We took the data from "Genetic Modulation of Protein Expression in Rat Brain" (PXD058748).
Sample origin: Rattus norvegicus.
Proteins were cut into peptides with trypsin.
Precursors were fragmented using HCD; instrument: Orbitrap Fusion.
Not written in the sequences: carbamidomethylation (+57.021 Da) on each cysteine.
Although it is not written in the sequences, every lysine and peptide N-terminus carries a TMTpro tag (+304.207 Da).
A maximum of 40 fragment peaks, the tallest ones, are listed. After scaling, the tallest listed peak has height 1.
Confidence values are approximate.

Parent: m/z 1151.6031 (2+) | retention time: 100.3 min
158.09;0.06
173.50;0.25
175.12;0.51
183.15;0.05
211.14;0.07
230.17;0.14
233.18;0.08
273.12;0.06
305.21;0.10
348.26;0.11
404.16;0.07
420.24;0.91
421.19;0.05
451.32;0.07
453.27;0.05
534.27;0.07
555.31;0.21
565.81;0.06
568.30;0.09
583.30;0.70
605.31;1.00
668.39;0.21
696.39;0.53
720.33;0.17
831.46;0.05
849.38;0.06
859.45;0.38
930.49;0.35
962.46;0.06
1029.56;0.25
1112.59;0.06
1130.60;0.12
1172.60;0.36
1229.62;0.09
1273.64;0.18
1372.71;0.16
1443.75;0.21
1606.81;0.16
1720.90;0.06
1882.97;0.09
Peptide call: DYIYAVTPLLEDALMDR
Chance of being right: 99%
Modified residues: only the fixed ones
Monoisotopic mass: 2301.1887 Da
Precursor error: +1.3 ppm
Bond coverage: 14 of 16
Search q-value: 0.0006
From protein: Splicing factor 3B subunit 1 (Sf3b1, G3V7T6)
Location: 1164-1180
Taxon: Rattus norvegicus
Order not fixed by the main ion series: P8-L9, M15-D16
Fragment matches: 158.09 y1-NH3, 175.12 y1, 183.15 internal PL-CO, 211.14 internal PL, 273.12 y2-NH3, 305.21 whole tag, 404.16 y3-NH3, 420.24 b1, 421.19 y3, 453.27 internal PLLE, 534.27 y4, 555.31 a2, 568.30 internal PLLED, 583.30 b2, 605.31 y5, 668.39 a3, 696.39 b3, 720.33 y6, 831.46 a4, 849.38 y7, 859.45 b4, 930.49 b5, 962.46 y8, 1029.56 b6, 1112.59 b7-H2O, 1130.60 b7, 1172.60 y10, 1273.64 y11, 1372.71 y12, 1443.75 y13, 1606.81 y14, 1882.97 y16